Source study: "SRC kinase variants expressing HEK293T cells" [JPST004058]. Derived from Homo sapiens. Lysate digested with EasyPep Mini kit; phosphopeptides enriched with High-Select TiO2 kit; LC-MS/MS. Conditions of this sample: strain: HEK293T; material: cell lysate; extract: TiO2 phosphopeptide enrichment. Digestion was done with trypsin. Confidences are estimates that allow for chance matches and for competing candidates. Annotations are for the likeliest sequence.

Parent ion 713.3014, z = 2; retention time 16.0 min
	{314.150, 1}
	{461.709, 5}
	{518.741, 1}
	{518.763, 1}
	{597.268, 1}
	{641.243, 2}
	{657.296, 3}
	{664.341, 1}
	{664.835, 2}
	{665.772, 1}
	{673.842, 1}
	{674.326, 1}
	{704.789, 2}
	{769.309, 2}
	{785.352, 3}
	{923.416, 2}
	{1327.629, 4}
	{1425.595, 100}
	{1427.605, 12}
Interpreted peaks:
657.30,y5
785.35,y6
461.71,y7²⁺
641.24,b4
769.31,b5
704.79,prec-NH3²⁺
1425.60,prec
Peptide matches:
1) Y(+79.97)FLHQSHEER, 90%
Formula: C60H85N18O21P; Calculated mass: 1424.5874 Da; Mass error: +0.6 ppm; Explained intensity: 80%; Order not fixed by the main ion series: Y1-L3, S6-R10